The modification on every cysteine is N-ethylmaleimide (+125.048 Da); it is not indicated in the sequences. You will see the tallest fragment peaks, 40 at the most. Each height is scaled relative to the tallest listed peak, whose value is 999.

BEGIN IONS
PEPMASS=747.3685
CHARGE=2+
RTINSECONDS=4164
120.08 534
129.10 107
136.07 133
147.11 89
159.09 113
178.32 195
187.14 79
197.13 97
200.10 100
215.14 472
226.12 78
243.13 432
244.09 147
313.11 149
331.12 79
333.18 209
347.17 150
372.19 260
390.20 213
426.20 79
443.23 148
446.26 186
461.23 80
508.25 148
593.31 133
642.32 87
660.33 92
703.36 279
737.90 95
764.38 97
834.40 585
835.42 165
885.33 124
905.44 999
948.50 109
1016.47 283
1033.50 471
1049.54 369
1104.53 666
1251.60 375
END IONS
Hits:
  ELFAQAMEQIGEK (almost certain, 99%)
Modifications: none | Elemental formula: C65H104N16O22S | Monoisotopic mass: 1492.7232 Da | Mass error: -0.5 ppm | Bonds covered: 9 of 12 | Order not shown by the fragments: E1-L2, E8-Q9, G11-E12
Assignments: 120.08 -> immonium F; 129.10 -> y1-H2O; 147.11 -> y1; 200.10 -> int AQ; 215.14 -> a2; 243.13 -> b2; 333.18 -> y3; 347.17 -> int FAQ; 372.19 -> b3-H2O; 390.20 -> b3; 443.23 -> b4-H2O; 446.26 -> y4; 461.23 -> b4; 508.25 -> y9-H2O²⁺; 642.32 -> b6-H2O; 660.33 -> b6; 703.36 -> y6; 834.40 -> y7; 905.44 -> y8; 1016.47 -> y9-NH3; 1033.50 -> y9; 1104.53 -> y10; 1251.60 -> y11

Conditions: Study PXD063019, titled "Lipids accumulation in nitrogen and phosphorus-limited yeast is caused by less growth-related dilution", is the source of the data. Species listed for the study: Yarrowia lipolytica and Rhodotorula toruloides. The sample: strain: IFO0880; material: cells; method: label-free data-dependent acquisition, Orbitrap Fusion Lumos. enzyme=trypsin. Dissociation method: HCD.